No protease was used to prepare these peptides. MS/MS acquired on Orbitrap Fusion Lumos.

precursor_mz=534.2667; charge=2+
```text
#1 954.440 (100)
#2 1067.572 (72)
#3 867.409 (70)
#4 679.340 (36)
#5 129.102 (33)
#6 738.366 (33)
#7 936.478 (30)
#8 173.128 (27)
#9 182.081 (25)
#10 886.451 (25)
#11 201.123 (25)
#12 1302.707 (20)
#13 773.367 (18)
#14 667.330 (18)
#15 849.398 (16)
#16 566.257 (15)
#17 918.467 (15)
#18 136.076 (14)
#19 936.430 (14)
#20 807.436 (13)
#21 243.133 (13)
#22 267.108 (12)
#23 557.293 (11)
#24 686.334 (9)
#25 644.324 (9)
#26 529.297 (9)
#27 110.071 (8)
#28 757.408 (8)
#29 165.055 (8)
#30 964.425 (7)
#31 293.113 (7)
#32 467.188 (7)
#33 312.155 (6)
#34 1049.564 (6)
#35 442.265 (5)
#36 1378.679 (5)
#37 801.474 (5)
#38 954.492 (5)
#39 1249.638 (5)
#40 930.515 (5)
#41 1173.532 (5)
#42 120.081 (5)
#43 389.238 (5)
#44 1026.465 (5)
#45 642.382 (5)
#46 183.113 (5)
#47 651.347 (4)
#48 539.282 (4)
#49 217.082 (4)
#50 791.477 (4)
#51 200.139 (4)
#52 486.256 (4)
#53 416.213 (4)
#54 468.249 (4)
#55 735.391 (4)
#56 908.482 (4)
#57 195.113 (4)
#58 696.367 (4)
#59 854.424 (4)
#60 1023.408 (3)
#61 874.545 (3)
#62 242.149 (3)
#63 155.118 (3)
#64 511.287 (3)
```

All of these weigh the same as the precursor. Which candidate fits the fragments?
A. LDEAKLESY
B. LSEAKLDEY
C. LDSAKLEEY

B
Per candidate, the matched b and y ions number 4 for A, 10 for B and 4 for C.

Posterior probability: 99%
Marked peaks: {"182.081": "y1", "667.330": "y5", "738.366": "y6", "867.409": "y7", "954.440": "y8", "201.123": "b2", "529.297": "b5", "642.382": "b6", "757.408": "b7", "886.451": "b8", "293.113": "y2-H2O", "849.398": "y7-H2O", "936.430": "y8-H2O", "183.113": "b2-H2O", "312.155": "b3-H2O", "511.287": "b5-H2O", "173.128": "a2", "200.139": "int AK", "217.082": "int SE", "416.213": "int SEAK", "442.265": "int EAKL", "486.256": "int KLDE", "136.076": "Y immonium"}
Likely interfering peptide: HLGEEIKEL, charge 2, m/z 534.29; its peaks: y3 389.238, b5 566.257, b6 679.340, b7 807.436, y8 930.515, b8 936.478